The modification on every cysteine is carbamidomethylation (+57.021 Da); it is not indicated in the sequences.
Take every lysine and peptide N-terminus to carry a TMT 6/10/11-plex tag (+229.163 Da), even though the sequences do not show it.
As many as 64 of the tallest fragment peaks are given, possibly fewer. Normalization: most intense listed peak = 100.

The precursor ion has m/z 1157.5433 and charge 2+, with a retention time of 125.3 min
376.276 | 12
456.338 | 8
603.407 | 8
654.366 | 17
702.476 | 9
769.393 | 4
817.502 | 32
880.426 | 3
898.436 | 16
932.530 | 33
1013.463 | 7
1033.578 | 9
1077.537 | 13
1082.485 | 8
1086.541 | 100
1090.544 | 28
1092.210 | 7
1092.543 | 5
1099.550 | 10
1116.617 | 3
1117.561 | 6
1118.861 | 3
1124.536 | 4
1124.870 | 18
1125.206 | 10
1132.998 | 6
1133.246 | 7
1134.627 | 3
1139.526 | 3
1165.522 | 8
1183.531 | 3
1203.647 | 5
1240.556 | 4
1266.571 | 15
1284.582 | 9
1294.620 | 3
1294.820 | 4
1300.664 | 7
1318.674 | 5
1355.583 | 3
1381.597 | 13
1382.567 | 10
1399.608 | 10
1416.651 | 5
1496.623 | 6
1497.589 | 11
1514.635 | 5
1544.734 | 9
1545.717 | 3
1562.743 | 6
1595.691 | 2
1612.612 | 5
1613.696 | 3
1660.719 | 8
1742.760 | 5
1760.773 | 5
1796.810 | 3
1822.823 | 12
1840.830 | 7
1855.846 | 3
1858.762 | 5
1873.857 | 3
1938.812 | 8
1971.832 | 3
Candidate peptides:
* IIFVDDTTS(ph)DEDYDK: 98%
Mass error: +0.6 ppm | Share of listed intensity explained: 47% | Cleavages seen: 13 of 14 | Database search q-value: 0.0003 | Source protein: CTP synthase (PF3D7_1410200, Q8ILZ3) | Location: 401-415 | Observed mass: 2313.072 Da
Annotation: 376.276 (y1), 456.338 (b2), 603.407 (b3), 654.366 (y3), 702.476 (b4), 769.393 (y4), 817.502 (b5), 880.426 (y5-H2O), 898.436 (y5), 932.530 (b6), 1013.463 (y6), 1033.578 (b7), 1082.485 (y7-H3PO4), 1116.617 (b8-H2O), 1134.627 (b8), 1183.531 (y8-H3PO4), 1203.647 (b9-H3PO4), 1284.582 (y9-H3PO4), 1318.674 (b10-H3PO4), 1382.567 (y9), 1399.608 (y10-H3PO4), 1416.651 (b10), 1497.589 (y10), 1514.635 (y11-H3PO4), 1562.743 (b12-H3PO4), 1612.612 (y11), 1613.696 (y12-H3PO4), 1660.719 (b12), 1760.773 (y13-H3PO4), 1840.830 (b14-H3PO4), 1858.762 (y13), 1873.857 (y14-H3PO4), 1938.812 (b14), 1971.832 (y14)

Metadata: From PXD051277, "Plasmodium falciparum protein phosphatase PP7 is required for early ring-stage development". This one is from Plasmodium falciparum 3D7. The sample: strain: 3D7 DiCre PP7-HA:loxP; material: schizonts (saponin-lysed parasite pellet); medium: RPMI 1640 with Albumax II in human erythrocytes; extract: SMOAC phosphopeptide enrichment, basic reversed-phase fractionation; tmt channels: vehicle (DMSO) vs rapamycin-induced PP7 disruption, 5 each; fraction: fraction 4. Proteolytic enzyme: trypsin. Spectra were recorded on Orbitrap Eclipse using CID fragmentation.